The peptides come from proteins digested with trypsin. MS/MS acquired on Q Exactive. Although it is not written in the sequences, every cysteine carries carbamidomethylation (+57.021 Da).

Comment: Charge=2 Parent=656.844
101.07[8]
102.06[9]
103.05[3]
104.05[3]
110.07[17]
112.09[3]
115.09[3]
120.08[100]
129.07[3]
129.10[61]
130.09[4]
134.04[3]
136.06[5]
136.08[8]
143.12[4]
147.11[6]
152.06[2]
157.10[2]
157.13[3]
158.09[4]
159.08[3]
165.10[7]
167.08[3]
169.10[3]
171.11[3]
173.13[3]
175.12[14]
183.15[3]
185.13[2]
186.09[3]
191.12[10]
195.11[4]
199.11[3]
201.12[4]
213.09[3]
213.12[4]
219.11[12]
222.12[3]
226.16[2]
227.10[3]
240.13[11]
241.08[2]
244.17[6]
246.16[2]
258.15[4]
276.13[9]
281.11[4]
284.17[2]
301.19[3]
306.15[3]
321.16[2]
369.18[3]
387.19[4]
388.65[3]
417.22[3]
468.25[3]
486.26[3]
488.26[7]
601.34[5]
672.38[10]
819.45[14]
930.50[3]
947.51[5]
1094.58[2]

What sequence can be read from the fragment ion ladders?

Converting the precursor at m/z 656.844 (2+) to neutral mass gives 1311.673 Da.

Start at 19.018 (water plus a proton) and follow the y series from the C-terminus:
y1 175.12: +156.10 = R
y3 417.22: +242.10 = perhaps N + Q (order unknown)
y4 488.26: +71.04 = A
y5 601.34: +113.08 = L/I
y6 672.38: +71.04 = A
y7 819.45: +147.07 = F
y8 947.51: +128.06 = Q
y9 1094.58: +147.07 = F
Delta (MH+ - last y): 218.10 = perhaps A + F (order unknown)

So far the sequence reads (218.10 Da)FQFALA(242.10 Da)R, with masses in place of the unread parts. Read L as L or I.

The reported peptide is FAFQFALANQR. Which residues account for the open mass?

218.10 Da is FA, whose residues add up to 218.106.
242.10 Da is NQ, whose residues add up to 242.102.
The peptide's calculated mass is 1311.672 Da.

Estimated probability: 0.99
Peak labels: imm(Q) at 101.07; imm(R-NH3) at 112.09; imm(F) at 120.08; internal AL-CO at 157.13; y1-NH3 at 158.09; y1 at 175.12; internal AL at 185.13; internal AN at 186.09; a2 at 191.12; b2 at 219.11; internal FQ at 276.13; y3 at 417.22; y4 at 488.26; y5 at 601.34; y6 at 672.38; y7 at 819.45; y8 at 947.51; y9 at 1094.58